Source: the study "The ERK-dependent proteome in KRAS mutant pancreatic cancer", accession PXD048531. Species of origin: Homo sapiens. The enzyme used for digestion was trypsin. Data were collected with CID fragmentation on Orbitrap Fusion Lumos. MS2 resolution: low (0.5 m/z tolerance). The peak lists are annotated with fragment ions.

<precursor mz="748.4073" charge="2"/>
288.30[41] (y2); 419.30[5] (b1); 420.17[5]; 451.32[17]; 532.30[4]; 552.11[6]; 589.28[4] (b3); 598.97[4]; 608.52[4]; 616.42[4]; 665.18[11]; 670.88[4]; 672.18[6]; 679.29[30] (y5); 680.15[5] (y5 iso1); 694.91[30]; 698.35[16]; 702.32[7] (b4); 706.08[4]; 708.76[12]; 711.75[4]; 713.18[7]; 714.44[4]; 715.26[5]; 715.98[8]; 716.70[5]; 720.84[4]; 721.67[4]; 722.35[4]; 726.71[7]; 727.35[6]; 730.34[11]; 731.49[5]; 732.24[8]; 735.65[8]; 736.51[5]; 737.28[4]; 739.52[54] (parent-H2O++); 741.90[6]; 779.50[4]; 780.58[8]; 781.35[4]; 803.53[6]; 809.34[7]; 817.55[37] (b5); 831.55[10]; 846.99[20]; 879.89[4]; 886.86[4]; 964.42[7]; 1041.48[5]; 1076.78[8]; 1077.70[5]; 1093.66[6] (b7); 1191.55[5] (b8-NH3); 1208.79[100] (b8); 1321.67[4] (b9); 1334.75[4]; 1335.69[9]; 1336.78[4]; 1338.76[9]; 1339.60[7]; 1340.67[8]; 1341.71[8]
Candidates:
1. (+304.21)-NLGIDFEDIR | 99%
Formula: C60[13C]7H107N15[15N]2O21
Precursor mass error: -0.2 ppm
Matched intensity: 44%
Bonds covered: 7 of 9
Observed mass: 1494.800 Da